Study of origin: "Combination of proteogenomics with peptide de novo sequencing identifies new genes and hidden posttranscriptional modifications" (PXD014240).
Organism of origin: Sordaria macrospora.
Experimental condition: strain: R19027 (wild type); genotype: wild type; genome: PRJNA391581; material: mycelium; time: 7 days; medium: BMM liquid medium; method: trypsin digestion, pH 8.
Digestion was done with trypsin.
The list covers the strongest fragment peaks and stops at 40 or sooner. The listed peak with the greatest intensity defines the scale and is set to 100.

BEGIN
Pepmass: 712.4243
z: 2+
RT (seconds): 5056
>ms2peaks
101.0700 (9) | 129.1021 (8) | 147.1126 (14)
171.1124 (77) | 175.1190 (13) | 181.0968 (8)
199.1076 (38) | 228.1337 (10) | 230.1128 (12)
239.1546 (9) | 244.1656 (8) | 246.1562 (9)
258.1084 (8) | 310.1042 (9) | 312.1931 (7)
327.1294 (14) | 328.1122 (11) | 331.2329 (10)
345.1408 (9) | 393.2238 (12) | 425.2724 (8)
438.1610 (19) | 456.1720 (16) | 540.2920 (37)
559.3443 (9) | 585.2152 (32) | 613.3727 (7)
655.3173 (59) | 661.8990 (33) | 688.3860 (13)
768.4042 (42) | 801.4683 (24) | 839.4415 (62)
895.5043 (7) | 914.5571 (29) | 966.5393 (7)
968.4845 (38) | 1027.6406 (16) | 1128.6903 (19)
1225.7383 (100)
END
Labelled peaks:
147.11: y1 +K
331.23: y3 +AL
559.34: y5 +LD
688.39: y6 +E
801.47: y7 +I
914.56: y8 +L
1027.64: y9 +L
1128.69: y10 +T
1225.74: y11 +P
613.37: y11++
661.90: y12++ +P
199.11: b2 +TP
129.10: y1-H2O
181.10: b2-H2O
171.11: a2
312.19: internal-PTL
425.27: internal-PTLL
Likeliest peptide: TPPTLLIELDALK (0.99)
Modifications: none | Chemical formula: C66H114N14O20 | Monoisotopic mass: 1422.8334 Da | Share of listed intensity explained: 48% | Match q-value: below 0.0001 | Protein match: Helicase-like protein (SMACR_05247, A0A8S8ZWK9) | Location: 623-635 | Species: Sordaria macrospora